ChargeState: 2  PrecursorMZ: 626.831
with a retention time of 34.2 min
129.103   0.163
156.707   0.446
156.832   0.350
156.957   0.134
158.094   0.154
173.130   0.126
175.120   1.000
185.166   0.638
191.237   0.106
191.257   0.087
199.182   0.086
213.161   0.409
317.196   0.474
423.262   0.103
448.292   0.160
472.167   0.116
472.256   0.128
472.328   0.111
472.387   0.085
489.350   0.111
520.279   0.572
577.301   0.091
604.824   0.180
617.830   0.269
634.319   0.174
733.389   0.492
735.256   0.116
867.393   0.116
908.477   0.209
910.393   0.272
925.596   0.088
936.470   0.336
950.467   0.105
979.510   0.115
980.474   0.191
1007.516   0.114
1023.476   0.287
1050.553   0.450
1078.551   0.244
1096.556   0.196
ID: VLLGDVSTEAAR and a sodium ion in place of a proton (+21.982 Da), position not fixed by the fragments
Confidence in the match: highly likely, 90%
Protein: Structure-specific endonuclease subunit SLX4 (SLX4, Q8IY92) | Location: 738-749 | Species: Homo sapiens
Matched peaks:
158.094 → y1-NH3
175.120 → y1
185.166 → a2
213.161 → b2
317.196 → y3
520.279 → b5
577.301 → y11++
617.830 → prec-H2O++
634.319 → y6
733.389 → y7
908.477 → a9
910.393 → y9-NH3
936.470 → b9
979.510 → a10
1007.516 → b10
1023.476 → y10-NH3
1050.553 → a11
1078.551 → b11

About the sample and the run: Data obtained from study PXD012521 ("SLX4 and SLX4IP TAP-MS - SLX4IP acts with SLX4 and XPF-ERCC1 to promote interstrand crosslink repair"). Source species: Homo sapiens. Sample details: strain: HEK293T; material: cells; treatment: mitomycin C; dose: 100 ng/ml; time: 24 h; extract: tandem affinity purification (streptavidin and S-protein beads). The protein sample was treated with trypsin for digestion. The instrument was Q Exactive, and the fragmentation method was HCD.